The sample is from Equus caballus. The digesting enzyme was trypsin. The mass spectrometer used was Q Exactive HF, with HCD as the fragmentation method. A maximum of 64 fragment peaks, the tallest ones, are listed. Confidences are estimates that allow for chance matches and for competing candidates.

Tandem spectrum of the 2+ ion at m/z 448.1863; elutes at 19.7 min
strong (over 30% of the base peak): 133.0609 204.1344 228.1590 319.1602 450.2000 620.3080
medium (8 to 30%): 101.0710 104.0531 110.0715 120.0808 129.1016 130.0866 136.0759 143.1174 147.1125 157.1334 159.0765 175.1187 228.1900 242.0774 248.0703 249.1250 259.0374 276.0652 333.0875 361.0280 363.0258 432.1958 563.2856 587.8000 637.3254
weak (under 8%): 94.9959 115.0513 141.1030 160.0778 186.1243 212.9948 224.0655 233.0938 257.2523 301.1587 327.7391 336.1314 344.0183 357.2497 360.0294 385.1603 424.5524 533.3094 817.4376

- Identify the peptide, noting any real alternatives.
  DC(+57.02)GIMDGK
Probability: 99%
Lower-ranked matches: none close

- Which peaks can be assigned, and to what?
  M immonium (104.0531), y1-H2O (129.1016), y1-NH3 (130.0866), y1 (147.1125), y2-H2O (186.1243), y2 (204.1344), a2 (248.0703), b2 (276.0652), y3 (319.1602), b3 (333.0875), y4-H2O (432.1958), y4 (450.2000), y5 (563.2856), y6 (620.3080)

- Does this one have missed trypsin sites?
  No site was missed.

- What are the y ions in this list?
  y1, y2, y3, y4, y5 and y6.

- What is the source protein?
  Tubulin polymerization promoting protein family member 2 (TPPP2, A0A9L0TT02), residues 36 to 43.